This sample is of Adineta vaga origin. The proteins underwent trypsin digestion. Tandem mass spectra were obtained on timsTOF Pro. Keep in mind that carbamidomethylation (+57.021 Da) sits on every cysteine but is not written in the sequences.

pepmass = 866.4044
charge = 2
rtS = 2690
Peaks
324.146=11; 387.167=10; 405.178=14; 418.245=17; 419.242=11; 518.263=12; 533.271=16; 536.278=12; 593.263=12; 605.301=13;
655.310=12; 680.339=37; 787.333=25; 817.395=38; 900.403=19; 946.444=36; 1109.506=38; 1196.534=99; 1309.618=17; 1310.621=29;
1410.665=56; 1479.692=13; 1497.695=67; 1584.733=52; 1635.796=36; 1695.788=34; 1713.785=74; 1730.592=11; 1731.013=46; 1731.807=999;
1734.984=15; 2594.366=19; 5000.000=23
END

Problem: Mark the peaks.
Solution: 418.245 is y4, 533.271 is y5, 680.339 is y6, 817.395 is y7, 946.444 is y8, 1109.506 is y9, 1196.534 is y10, 1309.618 is y11, 655.310 is y11++, 1410.665 is y12, 1497.695 is y13, 1584.733 is y14, 536.278 is b5, 1479.692 is y13-H2O, 405.178 is b4-H2O, 518.263 is b5-H2O, 605.301 is b6-H2O, 1731.807 is prec

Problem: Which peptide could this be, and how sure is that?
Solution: FSSTLSYEHFDSGVR (firm)

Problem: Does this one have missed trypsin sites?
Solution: The peptide contains none.

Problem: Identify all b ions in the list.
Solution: b5.

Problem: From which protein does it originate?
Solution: Uncharacterized protein (BJG266_LOCUS31831, A0A815D417, Adineta steineri), residues 268 to 282 (not unique: other genes encoding it, 5).